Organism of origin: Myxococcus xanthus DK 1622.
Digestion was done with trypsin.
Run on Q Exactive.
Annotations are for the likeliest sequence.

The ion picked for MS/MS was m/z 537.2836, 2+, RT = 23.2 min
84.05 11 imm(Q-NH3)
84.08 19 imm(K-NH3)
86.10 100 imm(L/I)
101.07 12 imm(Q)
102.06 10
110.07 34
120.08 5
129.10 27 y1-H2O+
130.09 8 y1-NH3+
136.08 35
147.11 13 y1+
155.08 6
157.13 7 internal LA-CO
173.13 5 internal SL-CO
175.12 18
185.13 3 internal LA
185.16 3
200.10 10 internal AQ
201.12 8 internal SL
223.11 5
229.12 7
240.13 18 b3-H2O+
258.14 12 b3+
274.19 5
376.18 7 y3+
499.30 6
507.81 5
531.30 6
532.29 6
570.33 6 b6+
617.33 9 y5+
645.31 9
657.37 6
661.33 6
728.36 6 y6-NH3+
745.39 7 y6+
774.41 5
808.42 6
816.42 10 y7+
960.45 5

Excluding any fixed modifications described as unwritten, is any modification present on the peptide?
No, none to report.

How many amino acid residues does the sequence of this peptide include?
The peptide has 10 residues.

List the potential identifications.
GSLAQLQNDK
Certainty: 99%

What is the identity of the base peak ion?
That peak, m/z 86.10, is imm(L/I): the immonium ion of leucine or isoleucine.

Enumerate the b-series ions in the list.
b3 and b6.

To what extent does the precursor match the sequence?
The computed m/z is 537.2829; the error is therefore +1.3 ppm.